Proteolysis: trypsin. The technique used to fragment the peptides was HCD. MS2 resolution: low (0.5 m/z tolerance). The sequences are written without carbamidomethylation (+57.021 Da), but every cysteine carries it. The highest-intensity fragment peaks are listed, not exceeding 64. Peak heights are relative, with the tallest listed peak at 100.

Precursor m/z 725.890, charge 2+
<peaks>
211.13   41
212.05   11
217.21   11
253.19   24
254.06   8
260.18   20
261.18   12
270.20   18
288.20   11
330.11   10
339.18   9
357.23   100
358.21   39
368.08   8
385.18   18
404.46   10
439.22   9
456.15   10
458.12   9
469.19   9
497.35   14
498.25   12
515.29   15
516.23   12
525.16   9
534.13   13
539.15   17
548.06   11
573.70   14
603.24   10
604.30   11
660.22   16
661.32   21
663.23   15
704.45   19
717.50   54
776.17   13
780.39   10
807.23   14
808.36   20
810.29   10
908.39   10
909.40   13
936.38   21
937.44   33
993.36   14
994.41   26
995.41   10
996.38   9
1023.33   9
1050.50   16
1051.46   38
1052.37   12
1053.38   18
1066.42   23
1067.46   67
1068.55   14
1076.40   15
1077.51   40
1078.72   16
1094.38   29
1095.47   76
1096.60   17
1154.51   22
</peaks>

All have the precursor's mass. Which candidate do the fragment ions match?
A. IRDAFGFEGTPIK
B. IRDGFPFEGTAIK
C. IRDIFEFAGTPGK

IRDAFGFEGTPIK, option A. Match counts for b and y ions: 21 for A, 5 for B and 7 for C.

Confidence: high
Fragment ions: 253.19 -> b2-NH3, 260.18 -> y2, 270.20 -> b2, 339.18 -> y3-H2O, 357.23 -> y3 or a3, 368.08 -> b3-NH3, 385.18 -> b3, 439.22 -> b4-NH3, 456.15 -> b4, 458.12 -> y4, 497.35 -> b9++ or y5-H2O, 515.29 -> y5, 603.24 -> b5, 660.22 -> b6, 908.39 -> a8, 936.38 -> b8, 993.36 -> b9, 1066.42 -> y10 or a10, 1076.40 -> b10-H2O, 1077.51 -> b10-NH3